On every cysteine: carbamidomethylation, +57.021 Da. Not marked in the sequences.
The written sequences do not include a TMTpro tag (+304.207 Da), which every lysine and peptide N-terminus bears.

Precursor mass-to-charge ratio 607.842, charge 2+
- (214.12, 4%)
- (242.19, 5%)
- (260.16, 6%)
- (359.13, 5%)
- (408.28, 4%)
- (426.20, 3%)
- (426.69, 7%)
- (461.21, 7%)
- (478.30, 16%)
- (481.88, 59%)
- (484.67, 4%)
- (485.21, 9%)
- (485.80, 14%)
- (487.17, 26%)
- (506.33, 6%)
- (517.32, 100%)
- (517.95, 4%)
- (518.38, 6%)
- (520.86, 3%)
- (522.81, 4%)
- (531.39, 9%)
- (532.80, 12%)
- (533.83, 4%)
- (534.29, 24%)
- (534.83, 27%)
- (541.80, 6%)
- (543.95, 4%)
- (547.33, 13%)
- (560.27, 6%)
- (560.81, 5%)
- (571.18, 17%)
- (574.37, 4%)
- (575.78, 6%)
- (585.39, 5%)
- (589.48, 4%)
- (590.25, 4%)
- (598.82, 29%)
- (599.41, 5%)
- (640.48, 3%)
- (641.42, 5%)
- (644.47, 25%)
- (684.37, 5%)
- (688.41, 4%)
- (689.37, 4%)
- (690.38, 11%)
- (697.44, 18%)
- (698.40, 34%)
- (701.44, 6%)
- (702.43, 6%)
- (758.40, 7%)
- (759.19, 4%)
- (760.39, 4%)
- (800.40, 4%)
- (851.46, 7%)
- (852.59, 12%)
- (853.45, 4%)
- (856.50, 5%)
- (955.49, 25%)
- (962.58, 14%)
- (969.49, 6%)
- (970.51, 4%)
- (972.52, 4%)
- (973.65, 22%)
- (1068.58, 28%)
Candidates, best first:
1. LLIGGGM[Oxidation]AY, probability 85%
Mods: oxidation on M7
Theoretical neutral mass: 1213.6701 Da
Explained intensity: 15%
Backbone bonds with an ion: 5 of 8
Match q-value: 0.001
Protein: Phosphoglycerate kinase (pgk, A0ABY3WSF7)
Organism: Streptomyces formicae
Measured neutral mass: 1213.669 Da
Order not fixed by the main ion series: L1-L2, G6-M7, A8-Y9
Peak identities:
| m/z | ion |
|---|---|
| 531.39 | b2 |
| 571.18 | y6 |
| 598.82 | precursor-H2O 2+ |
| 644.47 | b3 |
| 684.37 | y7 |
| 701.44 | b4 |
| 758.40 | b5 |
| 962.58 | b7 |

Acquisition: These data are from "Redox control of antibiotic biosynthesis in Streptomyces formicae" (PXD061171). This sample is of Streptomyces formicae origin. Recorded for this sample: material: whole-cell biomass; medium: SFM agar; time: 5 days growth. Enzyme used for proteolysis: trypsin. MS instrument: Orbitrap Eclipse | fragmentation: CID. Fragment tolerance: 0.5 m/z.